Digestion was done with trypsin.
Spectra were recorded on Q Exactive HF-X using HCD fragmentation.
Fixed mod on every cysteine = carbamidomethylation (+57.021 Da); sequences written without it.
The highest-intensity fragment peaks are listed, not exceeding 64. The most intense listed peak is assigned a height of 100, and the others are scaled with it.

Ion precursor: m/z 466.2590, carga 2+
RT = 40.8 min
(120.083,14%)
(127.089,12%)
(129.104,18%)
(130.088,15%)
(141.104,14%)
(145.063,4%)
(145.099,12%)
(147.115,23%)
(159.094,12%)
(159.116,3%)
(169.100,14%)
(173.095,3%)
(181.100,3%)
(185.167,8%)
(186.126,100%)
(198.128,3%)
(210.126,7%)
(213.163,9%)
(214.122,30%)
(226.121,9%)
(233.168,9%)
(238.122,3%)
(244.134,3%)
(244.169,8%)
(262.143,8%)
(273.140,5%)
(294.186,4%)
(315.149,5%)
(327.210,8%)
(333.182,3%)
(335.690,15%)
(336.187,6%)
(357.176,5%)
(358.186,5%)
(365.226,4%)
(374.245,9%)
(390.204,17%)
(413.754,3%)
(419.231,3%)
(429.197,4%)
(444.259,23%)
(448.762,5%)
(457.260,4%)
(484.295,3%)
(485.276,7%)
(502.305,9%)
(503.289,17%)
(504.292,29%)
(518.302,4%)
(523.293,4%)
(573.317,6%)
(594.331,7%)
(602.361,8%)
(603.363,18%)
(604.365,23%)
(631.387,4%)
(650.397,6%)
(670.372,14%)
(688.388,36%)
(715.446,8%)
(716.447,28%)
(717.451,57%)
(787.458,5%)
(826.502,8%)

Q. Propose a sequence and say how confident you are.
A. GSVWQNIK
Estimated confidence: secure, 99%

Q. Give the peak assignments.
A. 129.104: y1-H2O; 130.088: y1-NH3; 145.063: b2; 147.115: y1; 159.094: W immonium; 226.121: b3-H2O; 244.134: b3; 336.187: y5-NH3(2+); 374.245: y3; 484.295: y4-H2O; 485.276: y4-NH3; 502.305: y4; 688.388: y5; 787.458: y6
Further peaks fit a co-eluting peptide: NVLVIGADK/2 at m/z 464.78, with 214.122: b2; 262.143: y2; 327.210: b3; 333.182: y3; 390.204: y4; 503.289: y5; 602.361: y6; 715.446: y7